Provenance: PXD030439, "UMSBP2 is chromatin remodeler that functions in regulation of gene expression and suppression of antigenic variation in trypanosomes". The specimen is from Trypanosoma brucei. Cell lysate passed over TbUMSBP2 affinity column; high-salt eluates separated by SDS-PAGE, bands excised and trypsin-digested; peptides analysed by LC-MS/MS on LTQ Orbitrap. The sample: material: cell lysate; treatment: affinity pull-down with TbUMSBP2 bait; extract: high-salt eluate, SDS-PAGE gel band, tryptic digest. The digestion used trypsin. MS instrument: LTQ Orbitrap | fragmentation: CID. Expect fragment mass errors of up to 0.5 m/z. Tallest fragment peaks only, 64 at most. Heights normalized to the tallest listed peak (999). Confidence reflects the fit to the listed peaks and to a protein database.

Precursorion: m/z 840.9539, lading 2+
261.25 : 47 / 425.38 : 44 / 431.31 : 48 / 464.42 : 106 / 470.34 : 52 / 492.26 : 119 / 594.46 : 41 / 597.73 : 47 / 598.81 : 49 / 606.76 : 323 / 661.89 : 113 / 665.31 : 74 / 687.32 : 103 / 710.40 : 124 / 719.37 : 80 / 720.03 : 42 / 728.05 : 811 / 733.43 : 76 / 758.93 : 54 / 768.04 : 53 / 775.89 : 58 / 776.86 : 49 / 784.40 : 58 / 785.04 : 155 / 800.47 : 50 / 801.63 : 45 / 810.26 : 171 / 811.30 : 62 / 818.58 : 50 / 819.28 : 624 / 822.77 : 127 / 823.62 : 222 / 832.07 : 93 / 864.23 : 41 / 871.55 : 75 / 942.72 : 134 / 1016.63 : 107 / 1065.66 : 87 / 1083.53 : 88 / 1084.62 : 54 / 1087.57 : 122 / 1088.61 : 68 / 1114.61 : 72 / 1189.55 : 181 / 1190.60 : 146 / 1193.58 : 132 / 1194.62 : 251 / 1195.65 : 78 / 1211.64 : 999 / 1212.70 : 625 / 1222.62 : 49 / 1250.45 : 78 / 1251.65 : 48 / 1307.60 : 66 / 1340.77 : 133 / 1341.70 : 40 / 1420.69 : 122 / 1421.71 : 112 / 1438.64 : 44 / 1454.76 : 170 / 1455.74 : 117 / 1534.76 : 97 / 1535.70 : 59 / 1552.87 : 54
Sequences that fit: no peptide assigned